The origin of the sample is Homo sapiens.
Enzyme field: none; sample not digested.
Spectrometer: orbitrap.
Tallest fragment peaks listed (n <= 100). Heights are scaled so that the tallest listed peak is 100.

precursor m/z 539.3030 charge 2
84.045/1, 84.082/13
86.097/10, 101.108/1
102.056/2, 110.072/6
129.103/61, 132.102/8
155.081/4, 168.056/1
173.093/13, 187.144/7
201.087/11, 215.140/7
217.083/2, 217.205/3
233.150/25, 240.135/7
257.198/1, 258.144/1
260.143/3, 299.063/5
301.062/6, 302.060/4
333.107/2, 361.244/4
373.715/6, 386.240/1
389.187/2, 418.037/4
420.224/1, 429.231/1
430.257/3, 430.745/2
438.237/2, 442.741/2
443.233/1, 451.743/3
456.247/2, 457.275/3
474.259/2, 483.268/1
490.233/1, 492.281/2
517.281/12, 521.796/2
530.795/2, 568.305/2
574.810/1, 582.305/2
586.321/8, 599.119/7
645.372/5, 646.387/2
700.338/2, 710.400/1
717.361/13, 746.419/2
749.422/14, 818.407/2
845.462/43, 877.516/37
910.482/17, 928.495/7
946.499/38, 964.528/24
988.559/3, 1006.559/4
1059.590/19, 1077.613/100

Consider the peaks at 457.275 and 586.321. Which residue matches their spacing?
The step is 129.046; glutamate (E) has residue mass 129.043 and matches it.

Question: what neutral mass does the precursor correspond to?
The m/z less the proton mass (1.00728), all multiplied by 2, is 1076.591 Da.

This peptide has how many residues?
Residues: 9.

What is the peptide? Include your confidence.
AEKKEMKTI (prob. 0.99)

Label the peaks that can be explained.
84.045 is Imm-E-H2O, 84.082 is Imm-K-NH3, 86.097 is Imm-L/I, 101.108 is Imm-K, 102.056 is Imm-E, 132.102 is y1, 173.093 is a2, 201.087 is b2, 215.140 is y2-H2O, 233.150 is y2, 240.135 is internal EK-H2O, 257.198 is internal KK, 258.144 is internal EK, 260.143 is internal MK, 361.244 is y3, 386.240 is internal EKK, 389.187 is internal KEM, 430.257 is y7-H2O++, 430.745 is y7-NH3++, 457.275 is b4, 490.233 is internal EMKT, 492.281 is y4, 517.281 is internal KKEM, 530.795 is parent-NH3++, 568.305 is b5-H2O, 586.321 is b5, 700.338 is b6-NH3, 717.361 is b6, 749.422 is y6, 845.462 is b7, 877.516 is y7, 928.495 is b8-H2O, 946.499 is b8, 988.559 is y8-H2O, 1006.559 is y8

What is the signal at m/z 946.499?
m/z 946.499 is identified as b8, representing the first 8 residues (AEKKEMKT), charge 1+.

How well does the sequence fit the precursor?
The computed m/z is 539.3023; the error is therefore +1.4 ppm.

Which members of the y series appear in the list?
y1, y2, y3, y4, y6, y7 and y8.

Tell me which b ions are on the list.
b2, b4, b5, b6, b7 and b8.